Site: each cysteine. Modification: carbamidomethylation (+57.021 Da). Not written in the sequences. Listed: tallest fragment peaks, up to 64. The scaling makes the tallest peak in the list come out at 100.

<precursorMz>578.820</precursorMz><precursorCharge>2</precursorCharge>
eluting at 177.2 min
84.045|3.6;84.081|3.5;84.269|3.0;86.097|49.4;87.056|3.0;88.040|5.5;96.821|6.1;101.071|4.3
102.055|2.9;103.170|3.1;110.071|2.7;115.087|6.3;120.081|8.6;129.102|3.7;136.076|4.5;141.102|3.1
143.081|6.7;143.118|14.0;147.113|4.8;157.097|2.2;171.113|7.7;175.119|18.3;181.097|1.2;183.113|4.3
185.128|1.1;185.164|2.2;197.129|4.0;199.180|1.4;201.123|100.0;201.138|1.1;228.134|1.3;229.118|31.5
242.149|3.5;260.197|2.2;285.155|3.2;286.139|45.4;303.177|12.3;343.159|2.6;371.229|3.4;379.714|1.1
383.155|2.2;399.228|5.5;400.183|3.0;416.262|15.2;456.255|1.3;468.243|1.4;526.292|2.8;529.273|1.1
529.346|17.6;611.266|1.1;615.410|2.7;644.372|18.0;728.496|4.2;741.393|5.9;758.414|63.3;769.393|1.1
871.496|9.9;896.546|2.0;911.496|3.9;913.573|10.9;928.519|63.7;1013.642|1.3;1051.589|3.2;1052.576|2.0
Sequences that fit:
#1 DLGLNDLLQR 99%
Modifications: none
Theoretical neutral mass: 1155.6248 Da
Backbone bonds with an ion: 8 of 9
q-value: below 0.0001
Neutral mass: 1155.625 Da
Peak labels:
84.05 → Imm-Q-NH3
86.10 → Imm-L/I
87.06 → Imm-N
88.04 → a1
101.07 → Imm-Q
143.12 → internal LG-CO
171.11 → internal LG
175.12 → y1
201.12 → a2
228.13 → internal LN
229.12 → b2
242.15 → internal LQ
285.16 → internal GLN
286.14 → b3
303.18 → y2
343.16 → internal LND
371.23 → a4
379.71 → y6 2+
399.23 → b4
400.18 → internal GLND
416.26 → y3
456.26 → y8-NH3 2+
529.35 → y4
611.27 → b6-NH3
644.37 → y5
741.39 → y6-NH3
758.41 → y6
871.50 → y7
911.50 → y8-NH3
928.52 → y8

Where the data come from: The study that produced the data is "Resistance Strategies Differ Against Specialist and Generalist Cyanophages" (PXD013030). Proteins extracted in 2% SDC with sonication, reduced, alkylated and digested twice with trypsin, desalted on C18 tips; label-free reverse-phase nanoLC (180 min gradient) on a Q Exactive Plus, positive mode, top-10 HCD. The sample: organism: Synechococcus; treatment: uninfected. The proteins had been digested by trypsin. Tandem mass spectra were obtained by HCD.